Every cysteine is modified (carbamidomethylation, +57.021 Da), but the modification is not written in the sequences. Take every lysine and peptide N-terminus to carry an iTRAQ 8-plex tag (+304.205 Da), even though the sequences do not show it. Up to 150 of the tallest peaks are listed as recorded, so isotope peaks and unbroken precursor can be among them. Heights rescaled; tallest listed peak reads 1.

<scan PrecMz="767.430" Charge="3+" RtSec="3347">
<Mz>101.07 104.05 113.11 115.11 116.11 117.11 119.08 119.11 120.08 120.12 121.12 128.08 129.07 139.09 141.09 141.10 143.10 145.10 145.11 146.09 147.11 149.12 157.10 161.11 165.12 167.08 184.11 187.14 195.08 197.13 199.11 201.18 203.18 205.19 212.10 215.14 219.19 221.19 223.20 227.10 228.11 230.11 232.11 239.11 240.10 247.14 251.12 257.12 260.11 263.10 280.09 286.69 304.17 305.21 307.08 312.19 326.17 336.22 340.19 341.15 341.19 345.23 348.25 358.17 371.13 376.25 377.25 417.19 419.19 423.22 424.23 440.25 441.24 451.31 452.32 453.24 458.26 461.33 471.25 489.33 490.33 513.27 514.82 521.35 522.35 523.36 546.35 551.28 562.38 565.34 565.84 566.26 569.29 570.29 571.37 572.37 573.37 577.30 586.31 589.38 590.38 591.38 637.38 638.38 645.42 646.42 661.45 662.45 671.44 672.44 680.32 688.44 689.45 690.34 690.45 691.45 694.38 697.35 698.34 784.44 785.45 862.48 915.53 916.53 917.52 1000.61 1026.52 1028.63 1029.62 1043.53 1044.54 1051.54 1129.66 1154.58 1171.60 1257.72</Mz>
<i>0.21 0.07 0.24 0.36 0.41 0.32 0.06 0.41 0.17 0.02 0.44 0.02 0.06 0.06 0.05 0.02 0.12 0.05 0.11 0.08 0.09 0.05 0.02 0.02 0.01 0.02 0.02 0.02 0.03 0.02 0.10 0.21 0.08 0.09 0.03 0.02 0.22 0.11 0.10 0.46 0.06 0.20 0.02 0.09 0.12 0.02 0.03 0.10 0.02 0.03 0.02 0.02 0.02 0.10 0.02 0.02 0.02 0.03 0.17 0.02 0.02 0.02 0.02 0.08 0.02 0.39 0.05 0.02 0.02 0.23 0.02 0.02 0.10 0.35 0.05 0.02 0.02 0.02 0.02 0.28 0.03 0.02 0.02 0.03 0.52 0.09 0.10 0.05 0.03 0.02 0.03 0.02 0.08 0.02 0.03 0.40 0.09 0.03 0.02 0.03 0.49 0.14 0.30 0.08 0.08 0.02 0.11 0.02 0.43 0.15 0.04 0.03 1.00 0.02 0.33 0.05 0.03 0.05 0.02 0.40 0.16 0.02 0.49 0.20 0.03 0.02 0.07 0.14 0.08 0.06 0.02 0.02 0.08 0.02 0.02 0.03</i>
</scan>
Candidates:
1. ALTVPELTQQMFDAK (99%)
Modified residues: only the fixed ones
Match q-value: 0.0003
Stretches of unproven order: P5-E6, Q10-M11
Ion assignments:
101.07  Q immonium
104.05  M immonium
113.11  tag reporter
115.11  tag reporter
116.11  tag reporter
117.11  tag reporter
119.11  tag reporter
120.12  tag reporter
121.12  tag reporter
187.14  internal LT-CO
197.13  internal VP
199.11  internal PE-CO
212.10  internal TQ-H2O
215.14  internal LT
227.10  internal PE
228.11  internal PE 13C
230.11  internal TQ
232.11  internal QM-CO
257.12  internal QQ
260.11  internal QM
263.10  internal FD
305.21  cleaved tag
326.17  internal VPE
340.19  internal PEL
341.19  internal PEL 13C
348.25  a1
358.17  internal TQQ
376.25  b1
377.25  b1 13C
451.31  y1
461.33  a2
471.25  internal LTQQ
489.33  b2
490.33  b2 13C
513.27  y6-H2O^2
522.35  y2
523.36  y2 13C
562.38  a3
569.29  internal PELTQ
570.29  internal PELTQ 13C
572.37  b3-H2O
573.37  b3-H2O 13C
577.30  y7-H2O^2
586.31  y7^2
590.38  b3
591.38  b3 13C
637.38  y3
638.38  y3 13C
661.45  a4
662.45  a4 13C
671.44  b4-H2O
672.44  b4-H2O 13C
689.45  b4
690.45  b4 13C
691.45  b4 13C2
697.35  internal PELTQQ
784.44  y4
785.45  y4 13C
915.53  b6
916.53  b6 13C
1026.52  y6-NH3
1028.63  b7
1043.53  y6
1044.54  y6 13C
1129.66  b8
1154.58  y7-NH3
1171.60  y7
1257.72  b9

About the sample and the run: Digestion was done with trypsin. Data acquired on Q Exactive.